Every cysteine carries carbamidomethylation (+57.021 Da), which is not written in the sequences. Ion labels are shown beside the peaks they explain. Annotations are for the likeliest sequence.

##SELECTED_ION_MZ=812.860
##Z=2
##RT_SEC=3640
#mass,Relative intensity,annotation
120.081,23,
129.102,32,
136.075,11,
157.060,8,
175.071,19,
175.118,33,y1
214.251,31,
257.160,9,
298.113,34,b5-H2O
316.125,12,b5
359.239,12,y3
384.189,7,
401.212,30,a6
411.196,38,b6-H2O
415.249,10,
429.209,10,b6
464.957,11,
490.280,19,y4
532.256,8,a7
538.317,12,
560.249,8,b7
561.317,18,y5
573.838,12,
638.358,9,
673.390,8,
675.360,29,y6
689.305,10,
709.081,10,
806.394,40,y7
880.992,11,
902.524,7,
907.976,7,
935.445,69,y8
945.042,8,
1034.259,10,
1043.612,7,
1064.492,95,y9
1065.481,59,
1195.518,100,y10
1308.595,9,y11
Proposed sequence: SGGGGLMEEMNAMLAR via the M+1 peak (probable)
Modified residues: none
Molecular formula: C64H110N20O23S3
Theoretical neutral mass: 1622.7215 Da
Protein: Vasodilator-stimulated phosphoprotein (VASP, P50552)
Protein positions: 258-273
Precursor neutral mass: 1623.705 Da (M+1 peak)

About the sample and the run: Biological source: Homo sapiens. Enzymatic digestion was performed using trypsin. Fragmentation used: HCD.